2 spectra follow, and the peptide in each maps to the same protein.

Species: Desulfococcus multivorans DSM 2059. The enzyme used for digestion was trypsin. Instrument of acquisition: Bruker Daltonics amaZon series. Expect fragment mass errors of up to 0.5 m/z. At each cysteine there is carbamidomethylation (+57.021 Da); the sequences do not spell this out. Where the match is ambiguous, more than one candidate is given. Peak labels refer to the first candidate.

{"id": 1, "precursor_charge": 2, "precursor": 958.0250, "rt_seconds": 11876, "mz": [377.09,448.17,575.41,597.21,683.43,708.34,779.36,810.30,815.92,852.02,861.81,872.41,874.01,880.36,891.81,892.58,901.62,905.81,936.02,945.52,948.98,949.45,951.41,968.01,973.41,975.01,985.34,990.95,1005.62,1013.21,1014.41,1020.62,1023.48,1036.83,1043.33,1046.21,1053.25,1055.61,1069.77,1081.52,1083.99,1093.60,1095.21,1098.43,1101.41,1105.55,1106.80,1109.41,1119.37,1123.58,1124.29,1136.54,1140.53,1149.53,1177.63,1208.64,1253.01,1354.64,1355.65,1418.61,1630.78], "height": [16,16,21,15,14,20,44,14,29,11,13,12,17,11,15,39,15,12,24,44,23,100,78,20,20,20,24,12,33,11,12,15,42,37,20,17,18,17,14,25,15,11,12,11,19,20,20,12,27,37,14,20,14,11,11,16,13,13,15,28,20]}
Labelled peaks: {"949.45": "precursor-H2O++", "779.36": "y7", "1023.48": "b10", "892.58": "y8", "815.92": "y15++", "1105.55": "y10", "1136.54": "b11", "1630.78": "y15", "708.34": "y6", "377.09": "y3", "448.17": "y4", "810.30": "b8", "1354.64": "b13"}
Peptide matches: {"VGQPEDLANVIAFLASDR": 0.99}

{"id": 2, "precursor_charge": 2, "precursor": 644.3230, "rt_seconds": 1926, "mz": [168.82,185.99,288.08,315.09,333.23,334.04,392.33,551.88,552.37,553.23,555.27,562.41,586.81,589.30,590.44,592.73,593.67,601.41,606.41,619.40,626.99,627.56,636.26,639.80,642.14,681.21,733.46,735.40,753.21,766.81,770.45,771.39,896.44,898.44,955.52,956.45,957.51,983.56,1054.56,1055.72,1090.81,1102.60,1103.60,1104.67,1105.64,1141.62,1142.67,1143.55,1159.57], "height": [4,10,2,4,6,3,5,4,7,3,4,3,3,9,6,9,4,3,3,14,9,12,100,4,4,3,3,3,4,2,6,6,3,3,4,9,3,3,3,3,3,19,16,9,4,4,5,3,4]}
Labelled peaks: {"636.26": "precursor-NH3++", "1102.60": "y10", "1103.60": "y10 M+1", "619.40": "b6", "770.45": "y7", "333.23": "b3", "392.33": "y4", "555.27": "y5", "551.88": "y10++", "1141.62": "b11", "983.56": "b9", "896.44": "b8", "601.41": "b6-H2O", "1054.56": "b10", "898.44": "y8", "733.46": "b7"}
Peptide matches: {"GKFGQTNYSASK": 0.99}

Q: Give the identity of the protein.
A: Short-chain dehydrogenase/reductase SDR (dsmv_3736, S7U7A0).

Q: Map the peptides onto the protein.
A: GKFGQTNYSASK (148-159), VGQPEDLANVIAFLASDR (215-232).

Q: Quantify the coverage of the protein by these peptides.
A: They cover 12% of the protein, 30 of its 249 residues.